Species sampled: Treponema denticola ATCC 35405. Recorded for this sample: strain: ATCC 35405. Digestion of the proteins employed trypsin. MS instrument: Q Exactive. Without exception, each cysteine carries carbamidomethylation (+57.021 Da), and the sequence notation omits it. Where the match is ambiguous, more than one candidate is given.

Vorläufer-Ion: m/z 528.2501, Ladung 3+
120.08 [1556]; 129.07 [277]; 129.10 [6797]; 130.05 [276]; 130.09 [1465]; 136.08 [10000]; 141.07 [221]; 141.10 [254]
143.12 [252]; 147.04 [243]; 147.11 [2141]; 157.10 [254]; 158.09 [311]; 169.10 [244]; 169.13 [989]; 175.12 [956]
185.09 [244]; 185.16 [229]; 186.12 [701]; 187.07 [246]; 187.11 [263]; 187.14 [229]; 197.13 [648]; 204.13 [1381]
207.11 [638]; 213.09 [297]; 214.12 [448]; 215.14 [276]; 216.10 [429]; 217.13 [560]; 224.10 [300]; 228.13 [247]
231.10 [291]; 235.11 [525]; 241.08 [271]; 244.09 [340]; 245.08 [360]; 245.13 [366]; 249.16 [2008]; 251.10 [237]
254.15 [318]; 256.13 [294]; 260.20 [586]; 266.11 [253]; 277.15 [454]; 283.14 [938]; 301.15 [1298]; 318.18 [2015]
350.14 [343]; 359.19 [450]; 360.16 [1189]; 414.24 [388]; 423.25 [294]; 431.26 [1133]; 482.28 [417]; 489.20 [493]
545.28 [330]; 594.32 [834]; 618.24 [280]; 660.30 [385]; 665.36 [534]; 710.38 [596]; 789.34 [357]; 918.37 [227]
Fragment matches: 147.11 [y1 +K]; 204.13 [y2 +G]; 318.18 [y3 +N]; 431.26 [y4 +I]; 594.32 [y5 +Y]; 665.36 [y6 +A]; 301.15 [b3 +DGK]; 660.30 [b6 +PFD]; 789.34 [b7 +E]; 129.10 [y1-H2O]; 130.09 [y1-NH3]; 186.12 [y2-H2O]; 187.11 [y2-NH3]; 414.24 [y4-NH3]; 283.14 [b3-H2O]; 207.11 [AY-CO internal]; 217.13 [PF-CO internal]; 228.13 [IN internal]; 235.11 [AY internal]; 245.08 [DE internal]; 245.13 [PF internal]; 249.16 [YI-CO internal]; 277.15 [YI internal]; 360.16 [PFD internal]; 489.20 [PFDE internal]; 618.24 [PFDEE internal]; 120.08 [imm(F)]; 136.08 [imm(Y)]
Call: DGKPFDEEAYINGK (99%)
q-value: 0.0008
Protein: Phosphoglycerate kinase (pgk, P62421)
Position in protein: 77-90
Observed mass: 1581.728 Da
Residues whose order the peaks leave open: D1-K3, P4-D6